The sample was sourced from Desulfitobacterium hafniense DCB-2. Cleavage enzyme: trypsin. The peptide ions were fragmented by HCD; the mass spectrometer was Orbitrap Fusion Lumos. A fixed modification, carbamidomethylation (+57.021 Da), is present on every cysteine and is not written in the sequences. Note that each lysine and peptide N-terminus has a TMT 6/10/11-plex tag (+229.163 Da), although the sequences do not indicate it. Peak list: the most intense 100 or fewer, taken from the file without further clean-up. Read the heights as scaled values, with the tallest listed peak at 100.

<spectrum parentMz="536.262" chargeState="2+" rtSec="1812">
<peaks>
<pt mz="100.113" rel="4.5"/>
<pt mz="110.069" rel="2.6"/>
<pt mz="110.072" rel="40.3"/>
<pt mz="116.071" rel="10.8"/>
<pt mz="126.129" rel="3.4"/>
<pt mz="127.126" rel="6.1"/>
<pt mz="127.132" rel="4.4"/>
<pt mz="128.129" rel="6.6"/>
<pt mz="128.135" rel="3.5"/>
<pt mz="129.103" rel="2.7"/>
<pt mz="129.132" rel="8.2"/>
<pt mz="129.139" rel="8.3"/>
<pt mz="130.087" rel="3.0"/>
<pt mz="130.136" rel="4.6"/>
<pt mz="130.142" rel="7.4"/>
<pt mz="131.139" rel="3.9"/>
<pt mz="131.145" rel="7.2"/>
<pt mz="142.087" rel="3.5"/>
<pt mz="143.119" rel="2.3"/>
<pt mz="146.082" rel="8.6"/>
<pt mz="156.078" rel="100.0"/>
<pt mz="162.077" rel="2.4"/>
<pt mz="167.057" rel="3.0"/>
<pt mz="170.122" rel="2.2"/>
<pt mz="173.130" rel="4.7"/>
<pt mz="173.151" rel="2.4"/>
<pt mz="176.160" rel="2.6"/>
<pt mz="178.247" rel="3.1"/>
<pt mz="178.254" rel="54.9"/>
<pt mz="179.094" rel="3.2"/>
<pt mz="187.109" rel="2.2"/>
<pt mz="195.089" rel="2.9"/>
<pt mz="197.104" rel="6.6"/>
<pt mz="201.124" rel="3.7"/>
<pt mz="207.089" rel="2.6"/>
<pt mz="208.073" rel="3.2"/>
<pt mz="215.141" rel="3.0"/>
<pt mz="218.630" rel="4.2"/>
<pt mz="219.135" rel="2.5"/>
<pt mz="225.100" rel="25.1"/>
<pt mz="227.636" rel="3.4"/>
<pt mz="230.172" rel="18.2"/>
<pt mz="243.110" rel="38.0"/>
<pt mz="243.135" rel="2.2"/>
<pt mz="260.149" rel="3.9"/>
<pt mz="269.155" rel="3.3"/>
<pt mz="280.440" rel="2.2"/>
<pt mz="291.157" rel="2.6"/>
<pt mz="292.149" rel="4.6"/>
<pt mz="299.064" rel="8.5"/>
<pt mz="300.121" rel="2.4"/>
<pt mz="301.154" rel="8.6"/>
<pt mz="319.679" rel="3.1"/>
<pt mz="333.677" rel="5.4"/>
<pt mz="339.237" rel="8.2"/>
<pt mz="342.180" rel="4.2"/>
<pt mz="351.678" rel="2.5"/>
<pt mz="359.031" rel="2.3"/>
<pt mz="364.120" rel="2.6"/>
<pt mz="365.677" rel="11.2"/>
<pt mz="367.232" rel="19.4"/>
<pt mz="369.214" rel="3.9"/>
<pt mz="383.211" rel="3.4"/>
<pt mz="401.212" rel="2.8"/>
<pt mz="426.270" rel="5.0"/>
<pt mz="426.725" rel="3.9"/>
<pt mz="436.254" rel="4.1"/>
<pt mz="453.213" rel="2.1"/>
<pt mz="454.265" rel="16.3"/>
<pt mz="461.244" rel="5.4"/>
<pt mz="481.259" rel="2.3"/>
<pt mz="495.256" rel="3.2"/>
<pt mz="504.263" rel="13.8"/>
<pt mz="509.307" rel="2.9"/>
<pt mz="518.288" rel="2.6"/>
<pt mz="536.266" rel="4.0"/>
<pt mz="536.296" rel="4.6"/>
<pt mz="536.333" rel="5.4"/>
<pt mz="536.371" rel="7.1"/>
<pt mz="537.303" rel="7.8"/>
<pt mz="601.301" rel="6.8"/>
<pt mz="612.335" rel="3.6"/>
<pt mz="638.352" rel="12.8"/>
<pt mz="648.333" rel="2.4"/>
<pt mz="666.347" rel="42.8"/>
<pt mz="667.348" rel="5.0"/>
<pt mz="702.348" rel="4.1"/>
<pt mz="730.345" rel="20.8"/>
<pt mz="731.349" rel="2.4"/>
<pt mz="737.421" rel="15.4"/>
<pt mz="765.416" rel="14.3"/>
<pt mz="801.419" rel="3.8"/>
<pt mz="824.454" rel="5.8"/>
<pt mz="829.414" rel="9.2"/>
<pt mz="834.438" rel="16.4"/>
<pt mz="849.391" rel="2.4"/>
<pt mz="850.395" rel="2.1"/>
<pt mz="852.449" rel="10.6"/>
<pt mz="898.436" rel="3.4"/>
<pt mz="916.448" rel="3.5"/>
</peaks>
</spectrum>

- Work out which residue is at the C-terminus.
  Histidine [H].

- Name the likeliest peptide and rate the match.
  1) HSM(ox)EVSH 99%

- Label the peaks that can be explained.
  y1	156.078
y2	243.110
y3	342.180
b1	367.232
b2	454.265
b3	601.301
b4	730.345
b4^2+	365.677
b5	829.414
b6	916.448
y2-H2O	225.100
y4-H2O	453.213
b2-H2O	436.254
b3-CH4SO	537.303
b4-CH4SO	666.347
b5-CH4SO	765.416
b6-CH4SO	852.449
b6-H2O	898.436
a1	339.237
a2	426.270
a4	702.348
a5	801.419
parent-CH4SO^2+	504.263
parent^2+	536.266
internal VS	187.109
internal SM(ox)E	364.120
Imm-H	110.072
intact tag	230.172
tag reporter	126.129
tag reporter	127.126
tag reporter	127.132
tag reporter	128.129
tag reporter	128.135
tag reporter	129.132
tag reporter	129.139
tag reporter	130.136
tag reporter	130.142
tag reporter	131.139
tag reporter	131.145
b4-CH4SO 13C	667.348
b4 13C	731.349

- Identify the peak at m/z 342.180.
  The ion y3 accounts for m/z 342.180: the last 3 residues (VSH), charge 1+.

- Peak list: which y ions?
  y1, y2 and y3.